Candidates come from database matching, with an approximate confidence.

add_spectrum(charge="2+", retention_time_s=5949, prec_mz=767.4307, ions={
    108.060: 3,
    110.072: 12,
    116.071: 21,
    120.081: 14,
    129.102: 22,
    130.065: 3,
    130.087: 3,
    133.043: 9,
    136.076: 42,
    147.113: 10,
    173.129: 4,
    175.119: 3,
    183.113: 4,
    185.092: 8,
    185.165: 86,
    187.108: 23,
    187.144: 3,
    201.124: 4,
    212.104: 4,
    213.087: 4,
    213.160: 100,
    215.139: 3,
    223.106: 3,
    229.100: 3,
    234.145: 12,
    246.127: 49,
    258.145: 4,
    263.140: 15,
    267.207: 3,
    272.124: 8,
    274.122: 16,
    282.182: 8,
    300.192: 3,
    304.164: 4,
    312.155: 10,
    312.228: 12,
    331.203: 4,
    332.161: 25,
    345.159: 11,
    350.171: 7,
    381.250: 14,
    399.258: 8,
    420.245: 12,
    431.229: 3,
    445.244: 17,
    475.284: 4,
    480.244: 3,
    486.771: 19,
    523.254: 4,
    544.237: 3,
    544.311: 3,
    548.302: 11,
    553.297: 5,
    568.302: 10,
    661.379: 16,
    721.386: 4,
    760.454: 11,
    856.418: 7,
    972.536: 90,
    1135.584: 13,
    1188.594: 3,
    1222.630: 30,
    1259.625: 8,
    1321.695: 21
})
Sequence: VIVSYPDVLQSVSK, probability 99%
Elemental formula: C70H116N16O22; Explained intensity: 68%; Cleavages seen: 9 of 13; Source protein: Uridine 5'-monophosphate synthase (NEMVEDRAFT_v1g81583, A7RH78); Protein's organism: Nematostella vectensis; Order taken from the database: V1-I2, P6-D7, V8-L9, S11-V12
Assigned peaks: 213.160 [b2] | 972.536 [y9] | 185.165 [a2] | 136.076 [imm Y] | 1222.630 [y11] | 332.161 [int. VSY-H2O] | 187.108 [int. VS] | 129.102 [y1-H2O] | 1321.695 [y12] | 486.771 [y9++] | 381.250 [b4-H2O] | 234.145 [y2] | 420.245 [y4] | 312.228 [b3] | 760.454 [y7] | 548.302 [y5] | 147.113 [y1] | 312.155 [int. PDV] | 568.302 [y10++] | 399.258 [b4] | 185.092 [int. PD-CO] | 282.182 [int. IVS-H2O] | 350.171 [int. VSY] | 553.297 [int. PDVLQ] | 213.087 [int. PD] | 300.192 [int. IVS] | 544.311 [b5-H2O] | 130.087 [y1-NH3]

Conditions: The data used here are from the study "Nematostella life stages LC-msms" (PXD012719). Sample organism: Nematostella vectensis. The protease here was trypsin. Spectra were recorded on Q Exactive using HCD fragmentation.